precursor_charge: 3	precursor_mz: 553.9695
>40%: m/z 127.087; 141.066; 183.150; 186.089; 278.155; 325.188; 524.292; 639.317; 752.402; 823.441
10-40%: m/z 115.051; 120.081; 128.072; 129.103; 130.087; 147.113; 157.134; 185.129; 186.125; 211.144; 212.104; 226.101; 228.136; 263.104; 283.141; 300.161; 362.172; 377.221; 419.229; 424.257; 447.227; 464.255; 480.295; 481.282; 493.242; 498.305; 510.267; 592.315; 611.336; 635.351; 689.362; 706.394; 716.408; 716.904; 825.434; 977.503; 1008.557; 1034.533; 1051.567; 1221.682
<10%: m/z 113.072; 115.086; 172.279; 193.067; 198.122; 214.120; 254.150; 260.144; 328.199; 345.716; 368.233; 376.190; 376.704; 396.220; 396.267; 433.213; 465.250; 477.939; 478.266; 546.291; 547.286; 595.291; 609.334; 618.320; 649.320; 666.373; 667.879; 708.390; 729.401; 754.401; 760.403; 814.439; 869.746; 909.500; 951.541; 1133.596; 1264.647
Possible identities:
* GGAPLNVGK[Carbamyl]ALDFVMK [good]
Mods: carbamylation on K9
Elemental formula: C74H122N20O21S
Calculated mass: 1658.8814 Da
Precursor error: +3.2 ppm
Intensity explained: 64%
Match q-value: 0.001
From protein: Collagen alpha-3(VI) chain isoform X2 (COL6A3, A0A6J0UD58)
Residues the ladder does not order: G8-K9
Ions assigned: 115.051 is b2, 120.081 is imm(F), 129.103 is y1-H2O, 130.087 is y1-NH3, 147.113 is y1, 157.134 is internal AL-CO, 183.150 is internal PL-CO, 185.129 is internal AL, 186.089 is b3, 186.125 is internal NV-CO, 211.144 is internal PL, 214.120 is internal NV, 228.136 is internal LN, 260.144 is y2-H2O, 263.104 is internal DF, 278.155 is y2, 283.141 is b4, 325.188 is internal PLN, 328.199 is internal VGK[Carbamyl], 362.172 is internal DFV, 368.233 is a5, 376.190 is internal LDF, 376.704 is y6++, 377.221 is y3, 396.220 is b5, 419.229 is b9++, 424.257 is internal PLNV, 447.227 is internal ALDF, 493.242 is b6-NH3, 510.267 is b6, 524.292 is y4, 592.315 is b7-NH3, 609.334 is b7, 639.317 is y5, 649.320 is b8-NH3, 729.401 is y13-NH3++, 752.402 is y6, 823.441 is y7, 977.503 is y8-NH3, 1034.533 is y9-NH3, 1051.567 is y9, 1133.596 is y10-NH3, 1264.647 is y11

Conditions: Species in the dataset: Anolis carolinensis and Pogona vitticeps. Experimental condition: material: back skin. Digestion: trypsin. Measured on Orbitrap Exploris 480 (HCD).